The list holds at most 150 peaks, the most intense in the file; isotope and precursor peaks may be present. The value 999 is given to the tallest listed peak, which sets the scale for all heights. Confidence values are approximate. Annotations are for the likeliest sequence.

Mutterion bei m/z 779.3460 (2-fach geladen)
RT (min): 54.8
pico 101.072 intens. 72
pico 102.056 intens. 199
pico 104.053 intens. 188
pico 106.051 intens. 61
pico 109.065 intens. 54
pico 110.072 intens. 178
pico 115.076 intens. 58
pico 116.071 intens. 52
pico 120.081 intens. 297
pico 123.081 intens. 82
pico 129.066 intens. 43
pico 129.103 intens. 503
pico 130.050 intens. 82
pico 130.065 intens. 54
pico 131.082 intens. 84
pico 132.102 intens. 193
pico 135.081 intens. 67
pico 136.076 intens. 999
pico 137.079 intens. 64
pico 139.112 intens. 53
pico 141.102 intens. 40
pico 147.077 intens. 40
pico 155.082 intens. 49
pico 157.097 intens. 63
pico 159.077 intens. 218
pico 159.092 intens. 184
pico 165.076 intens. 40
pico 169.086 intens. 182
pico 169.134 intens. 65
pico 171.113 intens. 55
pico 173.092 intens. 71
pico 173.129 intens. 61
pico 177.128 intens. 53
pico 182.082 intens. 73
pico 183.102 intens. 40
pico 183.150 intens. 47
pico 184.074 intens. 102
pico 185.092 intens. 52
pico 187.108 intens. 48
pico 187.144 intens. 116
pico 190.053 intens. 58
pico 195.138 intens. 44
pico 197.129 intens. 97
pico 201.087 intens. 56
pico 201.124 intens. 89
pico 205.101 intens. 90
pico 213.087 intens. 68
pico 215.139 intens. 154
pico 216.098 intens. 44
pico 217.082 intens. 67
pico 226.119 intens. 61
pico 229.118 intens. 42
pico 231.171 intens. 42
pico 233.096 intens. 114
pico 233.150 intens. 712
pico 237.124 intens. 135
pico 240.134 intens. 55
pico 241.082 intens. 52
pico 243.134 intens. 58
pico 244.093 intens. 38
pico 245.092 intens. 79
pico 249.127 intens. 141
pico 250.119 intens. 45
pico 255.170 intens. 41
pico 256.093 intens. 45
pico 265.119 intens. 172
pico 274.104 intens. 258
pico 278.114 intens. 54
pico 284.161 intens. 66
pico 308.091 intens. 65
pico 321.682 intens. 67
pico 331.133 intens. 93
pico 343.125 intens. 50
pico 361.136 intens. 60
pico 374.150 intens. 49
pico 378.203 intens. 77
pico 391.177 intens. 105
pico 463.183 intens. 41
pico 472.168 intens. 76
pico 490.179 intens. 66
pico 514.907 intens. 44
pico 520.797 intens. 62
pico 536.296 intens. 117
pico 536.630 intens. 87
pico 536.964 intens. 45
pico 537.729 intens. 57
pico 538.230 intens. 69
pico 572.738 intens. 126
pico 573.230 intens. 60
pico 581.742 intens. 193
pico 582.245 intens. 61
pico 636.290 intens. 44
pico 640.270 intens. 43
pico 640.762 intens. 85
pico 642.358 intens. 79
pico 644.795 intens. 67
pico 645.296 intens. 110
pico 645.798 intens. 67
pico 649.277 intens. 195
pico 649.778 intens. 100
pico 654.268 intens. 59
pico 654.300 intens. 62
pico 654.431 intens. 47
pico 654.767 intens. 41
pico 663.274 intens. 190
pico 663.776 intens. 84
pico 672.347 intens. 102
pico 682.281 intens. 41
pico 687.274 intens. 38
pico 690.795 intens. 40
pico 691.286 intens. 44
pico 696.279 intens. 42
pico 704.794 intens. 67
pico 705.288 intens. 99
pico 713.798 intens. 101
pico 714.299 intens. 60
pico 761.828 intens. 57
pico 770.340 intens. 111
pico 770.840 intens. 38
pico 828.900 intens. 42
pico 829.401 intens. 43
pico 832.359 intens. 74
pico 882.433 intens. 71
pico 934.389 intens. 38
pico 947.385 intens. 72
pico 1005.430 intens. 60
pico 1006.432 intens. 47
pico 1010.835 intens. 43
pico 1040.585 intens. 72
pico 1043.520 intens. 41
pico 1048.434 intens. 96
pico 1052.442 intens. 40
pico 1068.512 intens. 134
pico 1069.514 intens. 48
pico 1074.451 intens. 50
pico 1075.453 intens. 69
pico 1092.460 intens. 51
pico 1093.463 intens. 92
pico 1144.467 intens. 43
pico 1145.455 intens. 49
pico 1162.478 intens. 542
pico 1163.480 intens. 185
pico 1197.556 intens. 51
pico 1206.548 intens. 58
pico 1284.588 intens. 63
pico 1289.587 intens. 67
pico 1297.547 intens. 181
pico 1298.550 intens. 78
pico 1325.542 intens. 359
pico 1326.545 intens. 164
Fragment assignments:
132.102  y1 +L
233.150  y2 +T
882.433  y7
1068.512  y8 +W
1197.556  y9 +E
1284.588  y10 +S
159.077  b2 +TG
274.104  b3 +D
361.136  b4 +S
490.179  b5 +E
832.359  b7 +WR
947.385  b8 +D
1048.434  b9 +T
1162.478  b10 +N
581.742  b10^2
1325.542  b11 +Y
663.274  b11^2
713.798  b12^2 +T
215.139  y2-H2O
378.203  y3-H2O
256.093  b3-H2O
343.125  b4-H2O
472.168  b5-H2O
1144.467  b10-H2O
1145.455  b10-NH3
572.738  b10-H2O^2
573.230  b10-NH3^2
654.268  b11-H2O^2
704.794  b12-H2O^2
705.288  b12-NH3^2
131.082  a2
1297.547  a11
770.340  parent-H2O^2
216.098  internal-TN
217.082  internal-SE
237.124  internal-YT-CO
250.119  internal-NY-CO
265.119  internal-YT
278.114  internal-NY
102.056  imm(E)
136.076  imm(Y)
159.092  imm(W)
137.079  imm(Y) M+1
582.245  b10^2 M+1
654.767  b11-H2O^2 M+1
663.776  b11^2 M+1
714.299  b12^2 M+1
770.840  parent-H2O^2 M+1
1069.514  y8 M+1
1163.480  b10 M+1
1298.550  a11 M+1
1326.545  b11 M+1
Potential peptides:
- TGDSEWRDTNYTL (high, 99%)
Monoisotopic mass: 1556.6743 Da

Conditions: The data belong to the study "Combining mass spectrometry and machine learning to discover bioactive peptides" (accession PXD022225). Sample: Mus musculus. Conditions of this sample: material: brain; strain: C57BL/KS; genotype: Lepr db/+; health: lean control; time: age 15 weeks. Note that the peptides were measured with no protease digestion. The spectra were recorded with HCD fragmentation.